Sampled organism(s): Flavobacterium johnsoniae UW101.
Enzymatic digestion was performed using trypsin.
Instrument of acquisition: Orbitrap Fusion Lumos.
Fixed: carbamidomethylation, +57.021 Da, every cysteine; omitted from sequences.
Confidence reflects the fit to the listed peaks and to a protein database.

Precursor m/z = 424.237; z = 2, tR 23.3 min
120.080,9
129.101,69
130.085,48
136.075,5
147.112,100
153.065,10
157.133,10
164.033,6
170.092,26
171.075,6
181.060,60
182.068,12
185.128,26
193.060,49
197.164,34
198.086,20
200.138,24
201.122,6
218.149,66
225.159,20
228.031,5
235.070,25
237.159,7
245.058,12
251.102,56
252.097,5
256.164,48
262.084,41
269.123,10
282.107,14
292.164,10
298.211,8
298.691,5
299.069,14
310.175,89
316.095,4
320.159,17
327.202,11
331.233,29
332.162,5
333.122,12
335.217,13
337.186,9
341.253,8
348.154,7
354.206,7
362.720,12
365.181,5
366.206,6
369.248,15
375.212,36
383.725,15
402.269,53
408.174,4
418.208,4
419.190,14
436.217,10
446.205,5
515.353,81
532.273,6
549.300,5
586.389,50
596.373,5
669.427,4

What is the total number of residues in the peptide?
8 residues.

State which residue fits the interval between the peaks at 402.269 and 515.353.
Gap: 113.084 | Match: leucine or isoleucine (L/I) | Residue mass: 113.084

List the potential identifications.
NM(+15.99)AIAIAK (99%)

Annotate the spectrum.
147.11 [y1], 515.35 [y5], 129.10 [y1-H2O], 218.15 [y2], 402.27 [y4], 586.39 [y6], 256.16 [internal AIA], 130.09 [y1-NH3], 262.08 [b2], 331.23 [y3], 200.14 [y2-H2O], 198.09 [b2-CH4SO], 369.25 [internal AIAI], 333.12 [b3], 245.06 [b2-NH3], 269.12 [b3-CH4SO], 298.21 [internal IAI], 201.12 [y2-NH3], 332.16 [internal M(+15.99)AI], 446.21 [b4], 418.21 [a4], 316.10 [b3-NH3], 669.43 [y7-CH4SO]

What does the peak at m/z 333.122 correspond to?
The signal at m/z 333.122 corresponds to b3, namely the first 3 residues (NMA), charge 1+.

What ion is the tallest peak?
Peak at m/z 147.112, assigned y1: the last residue (K), charge 1+.

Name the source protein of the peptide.
Short-chain dehydrogenase/reductase SDR (Fjoh_4280, A5FBX9), residues 20 to 27.